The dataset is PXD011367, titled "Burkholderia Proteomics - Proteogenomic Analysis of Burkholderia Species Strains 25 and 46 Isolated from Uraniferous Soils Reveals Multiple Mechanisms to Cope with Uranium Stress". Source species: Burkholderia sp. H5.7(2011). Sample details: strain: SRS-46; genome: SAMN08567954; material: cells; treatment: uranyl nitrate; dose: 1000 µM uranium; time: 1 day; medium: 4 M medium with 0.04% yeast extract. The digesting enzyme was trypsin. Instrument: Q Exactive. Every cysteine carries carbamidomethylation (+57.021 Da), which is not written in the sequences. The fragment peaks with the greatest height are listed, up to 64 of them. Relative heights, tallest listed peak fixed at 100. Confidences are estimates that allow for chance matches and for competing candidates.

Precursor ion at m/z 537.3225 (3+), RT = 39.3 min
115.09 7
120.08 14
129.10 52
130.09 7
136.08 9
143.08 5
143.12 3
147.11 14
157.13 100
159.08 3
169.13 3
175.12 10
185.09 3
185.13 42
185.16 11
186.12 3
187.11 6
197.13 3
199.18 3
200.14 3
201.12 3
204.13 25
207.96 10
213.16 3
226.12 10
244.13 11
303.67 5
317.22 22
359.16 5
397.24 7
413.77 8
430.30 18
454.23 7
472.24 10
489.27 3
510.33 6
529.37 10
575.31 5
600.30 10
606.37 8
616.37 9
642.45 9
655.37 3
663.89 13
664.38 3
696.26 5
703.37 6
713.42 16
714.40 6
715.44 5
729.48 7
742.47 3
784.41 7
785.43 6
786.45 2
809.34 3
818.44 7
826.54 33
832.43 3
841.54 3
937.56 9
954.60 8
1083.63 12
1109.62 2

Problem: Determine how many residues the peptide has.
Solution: 15 residues in total.

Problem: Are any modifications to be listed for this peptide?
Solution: Nope.

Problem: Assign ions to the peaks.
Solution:
157.13: a2
129.10: y1-H2O
185.13: b2
826.54: y8
204.13: y2
317.22: y3
430.30: y4
713.42: y13(2+)
147.11: y1
663.89: y12(2+)
1083.63: y10
185.16: internal LV-CO
244.13: internal DK
472.24: internal VDKE
529.37: y5
226.12: internal QP
642.45: y6
937.56: y9-NH3
606.37: y11(2+)
954.60: y9
413.77: y8(2+)
784.41: b7
397.24: internal PSLV
729.48: y7
130.09: y1-NH3
187.11: y2-NH3
510.33: internal PSLVI
201.12: internal SL
213.16: internal LV
655.37: y12-NH3(2+)
186.12: y2-H2O
185.09: internal PS

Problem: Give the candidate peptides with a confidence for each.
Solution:
#1 ALVDKEQPSLVILGK [0.99]

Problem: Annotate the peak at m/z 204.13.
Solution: It is y2 at m/z 204.13: the last 2 residues (GK), charge 1+.